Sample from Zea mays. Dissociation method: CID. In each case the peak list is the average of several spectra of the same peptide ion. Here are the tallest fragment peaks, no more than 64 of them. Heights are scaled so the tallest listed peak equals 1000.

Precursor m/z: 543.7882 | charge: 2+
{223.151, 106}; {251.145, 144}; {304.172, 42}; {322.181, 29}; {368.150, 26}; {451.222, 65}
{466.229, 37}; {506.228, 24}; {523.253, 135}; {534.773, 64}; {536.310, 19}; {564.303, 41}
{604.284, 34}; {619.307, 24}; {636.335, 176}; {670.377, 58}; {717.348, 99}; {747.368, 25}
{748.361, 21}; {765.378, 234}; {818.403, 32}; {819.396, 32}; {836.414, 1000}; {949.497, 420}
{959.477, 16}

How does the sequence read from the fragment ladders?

Precursor: m/z 543.7882; charge: 2+; neutral mass: 1085.562 Da.

The y series goes from the C-terminus, and its starting value is water plus a proton (19.018):
y? 466.229: +447.211 = residues left unassigned
y? 523.253: +57.024 = G
y? 636.335: +113.082 = L/I
y? 836.414: +200.079 = possibly A + E, or C + P (order not shown)
y? 949.497: +113.083 = L/I
Remainder from the last y ion to MH+: 137.07 = H

b ladder from the N-terminus, baseline proton = 1.007:
b2 251.145: +250.138 = possibly H + L/I (order not shown)
b3 322.181: +71.036 = A
b4 451.222: +129.041 = E
b5 564.303: +113.081 = L/I
b? 765.378: +201.075 = possibly N + S (order not shown)
Delta mass, final b ion to full peptide (MH+ minus water): 303.18 = possibly F + R (order not shown)

From b 765.378, y 466.229 and the neutral mass: 144.03 = residues left unassigned

Sequence with mass gaps: HLAELG<144.03><303.18>. I and L are not distinguished.

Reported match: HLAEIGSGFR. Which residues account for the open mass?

- SG: calculated 144.053, observed 144.03
- FR: calculated 303.170, observed 303.18
Total: 1085.562 Da calculated, 1085.562 Da from the precursor.

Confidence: 99%
Peak assignments: 466.23 (y4), 523.25 (y5), 636.34 (y6), 836.41 (y8), 949.50 (y9), 251.15 (b2), 322.18 (b3), 451.22 (b4), 564.30 (b5), 765.38 (b8), 506.23 (y5-NH3), 619.31 (y6-NH3), 818.40 (y8-H2O), 819.40 (y8-NH3), 304.17 (b3-H2O), 747.37 (b8-H2O), 223.15 (a2), 536.31 (a5), 534.77 (prec-H2O^2), 748.36 (b8-H2O 13C)